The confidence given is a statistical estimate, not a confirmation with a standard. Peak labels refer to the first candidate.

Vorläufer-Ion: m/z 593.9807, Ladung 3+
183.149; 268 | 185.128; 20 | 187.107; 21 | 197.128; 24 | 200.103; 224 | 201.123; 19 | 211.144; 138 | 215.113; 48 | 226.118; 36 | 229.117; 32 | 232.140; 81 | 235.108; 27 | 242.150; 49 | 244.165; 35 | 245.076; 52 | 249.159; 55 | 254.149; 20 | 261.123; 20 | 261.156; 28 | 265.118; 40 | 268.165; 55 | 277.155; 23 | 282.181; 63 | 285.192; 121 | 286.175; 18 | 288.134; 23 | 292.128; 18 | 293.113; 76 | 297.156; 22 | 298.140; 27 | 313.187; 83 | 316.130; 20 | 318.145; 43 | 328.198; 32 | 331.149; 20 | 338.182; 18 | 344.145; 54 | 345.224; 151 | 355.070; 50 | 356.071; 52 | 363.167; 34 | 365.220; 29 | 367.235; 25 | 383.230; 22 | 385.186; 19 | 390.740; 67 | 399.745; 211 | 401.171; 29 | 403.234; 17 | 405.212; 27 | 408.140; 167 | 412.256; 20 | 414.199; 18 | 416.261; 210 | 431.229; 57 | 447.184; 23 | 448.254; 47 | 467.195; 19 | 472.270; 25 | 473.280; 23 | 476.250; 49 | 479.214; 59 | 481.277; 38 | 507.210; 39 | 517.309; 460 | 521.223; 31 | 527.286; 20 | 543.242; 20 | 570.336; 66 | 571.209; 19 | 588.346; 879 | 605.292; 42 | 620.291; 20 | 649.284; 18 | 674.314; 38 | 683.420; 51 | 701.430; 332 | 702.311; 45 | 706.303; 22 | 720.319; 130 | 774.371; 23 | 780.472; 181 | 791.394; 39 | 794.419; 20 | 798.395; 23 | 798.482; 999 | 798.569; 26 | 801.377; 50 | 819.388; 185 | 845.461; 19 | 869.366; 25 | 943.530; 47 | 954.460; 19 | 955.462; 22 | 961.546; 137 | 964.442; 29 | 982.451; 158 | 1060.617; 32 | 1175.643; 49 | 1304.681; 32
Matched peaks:
m/z 232.140: y2 +GR
m/z 345.224: y3 +L
m/z 416.261: y4 +A
m/z 517.309: y5 +T
m/z 588.346: y6 +A
m/z 701.430: y7 +L
m/z 798.482: y8 +P
m/z 399.745: y8^2
m/z 961.546: y9 +Y
m/z 481.277: y9^2
m/z 1060.617: y10 +V
m/z 1175.643: y11 +D
m/z 1304.681: y12 +E
m/z 200.103: b3 +AGA
m/z 313.187: b4 +L
m/z 476.250: b5 +Y
m/z 605.292: b6 +E
m/z 720.319: b7 +D
m/z 819.388: b8 +V
m/z 982.451: b9 +Y
m/z 215.113: y2-NH3
m/z 328.198: y3-NH3
m/z 570.336: y6-H2O
m/z 683.420: y7-H2O
m/z 780.472: y8-H2O
m/z 390.740: y8-H2O^2
m/z 943.530: y9-H2O
m/z 472.270: y9-H2O^2
m/z 702.311: b7-H2O
m/z 801.377: b8-H2O
m/z 964.442: b9-H2O
m/z 285.192: a4
m/z 448.254: a5
m/z 791.394: a8
m/z 954.460: a9
m/z 183.149: int. PL-CO
m/z 185.128: int. AL
m/z 211.144: int. PL
m/z 242.150: int. GAL
m/z 245.076: int. ED
m/z 249.159: int. LY-CO
m/z 261.123: int. YP
m/z 265.118: int. YE-CO
m/z 268.165: int. LAT-H2O
m/z 277.155: int. LY
m/z 282.181: int. PLA
m/z 286.175: int. LAT
m/z 293.113: int. YE
m/z 344.145: int. EDV
m/z 383.230: int. PLAT
m/z 405.212: int. GALY
m/z 408.140: int. YED
m/z 507.210: int. YEDV
m/z 521.223: int. LYED
m/z 955.462: a9 M+1
Sequence: AGALYEDVYPLATALGR (prob. 0.99)
Formula: C81H126N20O25
Monoisotopic mass: 1778.9203 Da
Precursor error: -0.0 ppm
Intensity explained: 85%
Cleavages seen: 13 of 16
From protein: Argininosuccinate synthase (argG, Q8KDE0)
Position in protein: 80-96
Organism: Chlorobaculum tepidum

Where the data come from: This one is from Chlorobaculum tepidum TLS. Recorded for this sample: material: whole cell lysate; time: 20 hours post incubation. For digestion, trypsin was used. For these spectra the fragmentation method was HCD.